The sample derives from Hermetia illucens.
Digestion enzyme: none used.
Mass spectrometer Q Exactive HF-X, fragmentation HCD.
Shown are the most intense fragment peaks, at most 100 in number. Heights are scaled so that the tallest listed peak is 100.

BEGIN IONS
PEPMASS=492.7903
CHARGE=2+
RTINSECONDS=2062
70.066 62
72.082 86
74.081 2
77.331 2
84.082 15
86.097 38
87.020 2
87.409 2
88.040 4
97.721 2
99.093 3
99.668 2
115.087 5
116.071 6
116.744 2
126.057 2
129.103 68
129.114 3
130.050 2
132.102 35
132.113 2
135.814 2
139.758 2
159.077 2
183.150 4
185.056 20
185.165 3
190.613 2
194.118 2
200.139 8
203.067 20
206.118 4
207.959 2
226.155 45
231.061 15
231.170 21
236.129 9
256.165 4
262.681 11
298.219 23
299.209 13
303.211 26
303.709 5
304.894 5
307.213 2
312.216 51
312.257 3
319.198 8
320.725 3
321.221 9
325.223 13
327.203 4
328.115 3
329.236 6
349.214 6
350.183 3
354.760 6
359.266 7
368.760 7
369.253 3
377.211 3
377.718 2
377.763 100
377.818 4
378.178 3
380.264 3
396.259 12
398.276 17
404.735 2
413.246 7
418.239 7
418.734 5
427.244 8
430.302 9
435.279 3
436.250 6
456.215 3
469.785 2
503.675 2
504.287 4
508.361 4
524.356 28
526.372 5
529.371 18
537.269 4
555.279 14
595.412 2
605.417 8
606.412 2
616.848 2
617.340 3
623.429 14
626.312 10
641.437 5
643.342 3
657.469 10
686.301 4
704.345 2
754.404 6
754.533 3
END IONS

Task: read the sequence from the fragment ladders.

Precursor: m/z 492.7903; charge: 2+; neutral mass: 983.566 Da.

y ions in order from the C-terminus, measured from water plus a proton (19.018):
y1 132.102: +113.084 = L/I
y2 231.170: +99.068 = V
y3 359.266: +128.096 = K
y4 430.302: +71.036 = A
y5 529.371: +99.069 = V
y6 657.469: +128.098 = K
What is left from the last y ion to MH+: 327.10 = unidentified residues

Beginning at a proton (1.007), read the b ions from the N-terminus:
b2 231.061: +230.054 = a mass that would fit D + D
b3 328.115: +97.054 = P
b4 456.215: +128.100 = K
b5 555.279: +99.064 = V
b6 626.312: +71.033 = A
b7 754.404: +128.092 = K
End of the b ladder to MH+ - H2O: 212.16 = possibly L/I + V (order not shown)

These steps get as far as [230.054 Da]PKVAKVL, leaving the gaps open. L is written for L/I.

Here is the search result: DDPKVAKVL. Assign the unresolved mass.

DD accounts for the 230.054 gap (calc. 230.054).
Peptide mass: 983.565 Da (calculated).

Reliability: confident, 99%
Interpreted peaks:
377.76 → y7(2+)
72.08 → imm(V)
70.07 → imm(P)
226.16 → PK internal
86.10 → imm(L/I)
132.10 → y1
524.36 → PKVAK internal
231.17 → y2
203.07 → a2
529.37 → y5
398.28 → VAKV internal
84.08 → imm(K-17)
231.06 → b2
623.43 → PKVAKV internal
555.28 → b5
299.21 → KVA internal
325.22 → PKV internal
396.26 → PKVA internal
657.47 → y6
626.31 → b6
430.30 → y4
427.24 → b8(2+)
200.14 → AK internal
418.24 → b8-18(2+)
359.27 → y3
329.24 → y6(2+)
754.40 → b7
418.73 → b8-17(2+)
88.04 → a1
537.27 → b5-18
328.12 → b3
456.22 → b4
369.25 → y7-17(2+)
435.28 → y8(2+)
320.73 → y6-17(2+)